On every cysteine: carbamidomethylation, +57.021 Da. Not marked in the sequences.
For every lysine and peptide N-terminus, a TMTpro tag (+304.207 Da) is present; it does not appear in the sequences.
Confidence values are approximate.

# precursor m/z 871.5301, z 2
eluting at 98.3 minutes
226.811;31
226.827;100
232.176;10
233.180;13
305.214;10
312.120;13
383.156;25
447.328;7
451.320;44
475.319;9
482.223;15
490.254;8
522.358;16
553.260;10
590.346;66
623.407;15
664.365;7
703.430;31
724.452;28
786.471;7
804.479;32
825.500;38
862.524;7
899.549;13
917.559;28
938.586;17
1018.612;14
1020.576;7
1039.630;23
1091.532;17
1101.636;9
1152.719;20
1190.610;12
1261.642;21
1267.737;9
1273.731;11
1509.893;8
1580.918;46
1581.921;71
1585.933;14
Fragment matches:
451.320 → y1
522.358 → y2
623.407 → y3
724.452 → y4
825.500 → y5
938.586 → y6
1039.630 → y7
1152.719 → y8
1267.737 → y9
475.319 → b2
590.346 → b3
703.430 → b4
804.479 → b5
917.559 → b6
1018.612 → b7
786.471 → b5-H2O
899.549 → b6-H2O
1101.636 → b8-H2O
1273.731 → b10-H2O
447.328 → a2
862.524 → prec-H2O++
305.214 → intact tag
Candidate peptides:
* GLDITITTTAK (99%)
Modifications: only the fixed ones; Chemical formula: C65[13C]14H138N14[15N]4O24; Monoisotopic mass: 1741.0482 Da; Precursor error: -1.5 ppm; Cleavages seen: 9 of 10; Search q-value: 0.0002; Neutral mass: 1741.046 Da; Order not shown by the fragments: G1-L2

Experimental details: The protease used was trypsin. Acquisition was done on Orbitrap Fusion Lumos.